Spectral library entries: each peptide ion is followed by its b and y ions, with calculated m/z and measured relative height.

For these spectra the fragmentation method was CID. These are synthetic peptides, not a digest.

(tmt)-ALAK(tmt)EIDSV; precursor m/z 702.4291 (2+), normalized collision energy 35
301.207=2[b1] 414.291=2[b2] 421.797=2[b4^2] 485.328=2[b3] 486.318=13[b5^2] 542.860=10[b6^2] 600.374=100[b7^2] 643.890=7[b8^2] 919.530=2[y6] 990.567=3[y7]
1103.651=3[y8]

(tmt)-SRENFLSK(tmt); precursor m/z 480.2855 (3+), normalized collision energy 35
188.642=1[y1^2] 237.155=6[b2^2] 288.700=3[y3^2] 301.677=9[b3^2] 317.202=1[b1] 358.698=10[b4^2] 362.234=1[y4^2] 376.276=31[y1] 419.255=3[y5^2] 432.232=28[b5^2]
463.308=100[y2] 473.303=12[b2] 488.774=12[b6^2] 532.290=12[b7^2] 561.827=6[y7^2] 576.392=29[y3] 602.346=3[b3] 716.389=1[b4] 723.460=7[y4] 837.503=3[y5]
863.457=3[b5] 976.541=1[b6]

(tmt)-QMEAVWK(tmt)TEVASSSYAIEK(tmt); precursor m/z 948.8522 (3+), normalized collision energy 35
358.229=7[b1] 376.276=46[y1] 489.269=7[b2] 505.318=22[y2] 592.822=2[y9^2] 618.312=35[b3] 666.381=24[b7^2] 689.349=37[b4] 716.905=15[b8^2] 757.401=4[y12^2]
781.426=100[b9^2] 788.417=22[b5] 830.960=74[b10^2] 852.503=24[y5] 866.479=61[b11^2] 909.995=20[b12^2] 936.030=7[y13^2] 953.511=4[b13^2] 974.497=9[b6] 997.027=11[b14^2]
1026.567=15[y7] 1029.070=22[y14^2] 1078.559=24[b15^2] 1113.599=61[y8] 1114.077=48[b16^2] 1170.619=22[b17^2] 1178.644=11[y17^2] 1184.636=33[y9] 1235.140=30[b18^2] 1244.164=13[y18^2]
1283.704=15[y10] 1331.755=2[b7] 1412.747=4[y11] 1513.795=9[y12] 1660.913=2[b10]

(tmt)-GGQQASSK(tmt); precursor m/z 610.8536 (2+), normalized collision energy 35
287.192=14[b1] 344.213=15[b2] 375.221=7[y5^2] 376.276=47[y1] 439.251=3[y6^2] 463.308=55[y2] 472.272=59[b3] 550.340=100[y3] 600.330=79[b4] 621.377=71[y4]
671.367=66[b5] 749.435=46[y5] 758.399=46[b6] 845.431=37[b7] 877.494=19[y6] 934.516=39[y7]

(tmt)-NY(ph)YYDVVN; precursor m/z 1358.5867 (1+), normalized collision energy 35
587.243=4[b2] 750.306=8[b3] 913.369=12[b4] 1028.396=76[b5] 1127.465=59[b6] 1226.533=100[b7]

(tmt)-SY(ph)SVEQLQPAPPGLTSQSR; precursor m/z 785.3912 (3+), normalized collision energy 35
346.190=1[y6^2] 390.210=1[y3] 423.227=3[y8^2] 471.754=100[y9^2] 477.242=7[y4] 507.272=4[y10^2] 555.799=58[y11^2] 560.232=15[b2] 578.289=10[y5] 619.828=11[y12^2]
647.264=4[b3] 676.370=10[y13^2] 691.373=7[y6] 740.399=16[y14^2] 746.332=44[b4] 748.395=12[y7] 804.921=3[y15^2] 845.448=10[y8] 854.455=2[y16^2] 875.375=23[b5]
897.971=4[y17^2] 942.500=49[y9] 1003.434=23[b6] 1013.537=6[y10] 1019.486=4[y18^2] 1110.590=62[y11] 1116.518=14[b7] 1238.649=5[y12] 1244.576=34[b8] 1341.629=3[b9]
1412.666=16[b10]

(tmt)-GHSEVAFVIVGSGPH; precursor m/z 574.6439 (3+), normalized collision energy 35
253.130=3[y2] 310.151=9[y3] 320.666=3[b4^2] 333.682=1[y7^2] 370.200=11[b5^2] 383.216=1[y8^2] 397.183=11[y4] 405.719=26[b6^2] 424.251=2[b2] 454.204=33[y5]
456.751=4[y9^2] 479.253=46[b7^2] 492.269=2[y10^2] 528.787=100[b8^2] 541.803=9[y11^2] 553.273=27[y6] 585.329=39[b9^2] 606.325=1[y12^2] 634.864=40[b10^2] 640.325=3[b4]
649.841=2[y13^2] 663.374=24[b11^2] 666.357=22[y7] 706.890=26[b12^2] 735.401=4[b13^2] 739.394=3[b5] 765.425=9[y8] 783.927=32[b14^2] 810.431=4[b6] 912.494=5[y9]
957.499=1[b7] 983.531=2[y10] 1056.568=1[b8]

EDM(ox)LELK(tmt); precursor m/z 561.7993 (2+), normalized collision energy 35
245.077=1[b2] 376.276=87[y1] 392.112=6[b3] 439.765=7[y5^2] 489.360=100[y2] 497.278=2[y6^2] 505.196=17[b4] 618.402=29[y3] 634.239=19[b5] 731.486=9[y4]
747.323=20[b6]

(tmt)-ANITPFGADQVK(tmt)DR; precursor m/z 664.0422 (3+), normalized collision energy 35
290.146=1[y2] 301.207=4[b1] 373.740=1[y4^2] 415.250=7[b2] 437.769=37[y5^2] 495.283=2[y6^2] 528.334=10[b3] 559.312=3[y8^2] 629.382=22[b4] 632.846=2[y9^2]
647.404=2[y3] 681.372=14[y10^2] 731.896=6[y11^2] 746.472=1[y4] 788.438=5[y12^2] 845.460=14[y13^2] 850.990=4[b12^2] 873.503=4[b6] 874.531=4[y5] 908.504=100[b13^2]
930.525=3[b7] 989.558=1[y6] 1001.562=3[b8] 1116.589=22[b9] 1117.616=12[y8] 1361.737=4[y10]